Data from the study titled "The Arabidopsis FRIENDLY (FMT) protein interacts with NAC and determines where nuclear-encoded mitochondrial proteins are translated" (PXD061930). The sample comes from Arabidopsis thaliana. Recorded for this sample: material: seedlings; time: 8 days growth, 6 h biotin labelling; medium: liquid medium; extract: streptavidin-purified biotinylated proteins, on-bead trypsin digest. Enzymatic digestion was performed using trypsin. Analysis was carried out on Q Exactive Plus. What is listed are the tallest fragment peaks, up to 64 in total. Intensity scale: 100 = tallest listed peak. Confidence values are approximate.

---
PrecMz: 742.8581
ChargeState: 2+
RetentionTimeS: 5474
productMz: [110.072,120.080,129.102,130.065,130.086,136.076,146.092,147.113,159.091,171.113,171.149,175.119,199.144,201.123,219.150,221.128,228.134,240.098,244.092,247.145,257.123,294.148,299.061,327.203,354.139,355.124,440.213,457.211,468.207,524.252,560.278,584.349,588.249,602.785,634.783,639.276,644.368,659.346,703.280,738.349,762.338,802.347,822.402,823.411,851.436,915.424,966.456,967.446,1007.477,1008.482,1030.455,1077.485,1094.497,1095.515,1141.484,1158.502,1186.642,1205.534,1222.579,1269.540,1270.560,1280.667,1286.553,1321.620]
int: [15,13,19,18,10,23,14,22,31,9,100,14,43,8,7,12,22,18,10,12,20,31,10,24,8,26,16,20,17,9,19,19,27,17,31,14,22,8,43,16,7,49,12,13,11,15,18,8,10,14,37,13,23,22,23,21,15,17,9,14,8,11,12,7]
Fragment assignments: 147.11 is y1; 294.15 is y2; 457.21 is y3; 588.25 is y4; 703.28 is y5; 802.35 is y6; 915.42 is y7; 1030.46 is y8; 1158.50 is y9; 199.14 is b2; 327.20 is b3; 129.10 is y1-H2O; 130.09 is y1-NH3; 524.25 is y4-CH4SO; 639.28 is y5-CH4SO; 738.35 is y6-CH4SO; 851.44 is y7-CH4SO; 966.46 is y8-CH4SO; 1141.48 is y9-NH3; 1222.58 is y10-CH4SO; 1269.54 is y10-NH3; 634.78 is y10-H2O(2+); 171.15 is a2; 228.13 is int. VQ; 244.09 is int. QD; 257.12 is int. QQ; 136.08 is immonium Y
Proposed peptides: {"VVQQDIVDMYM(+15.99)K": "99%"}
PTMs: oxidation on M11 | Elemental formula: C64H105N15O21S2 | Calculated mass: 1483.7051 Da | Share of listed intensity explained: 56% | Cleavages seen: 10 of 11 | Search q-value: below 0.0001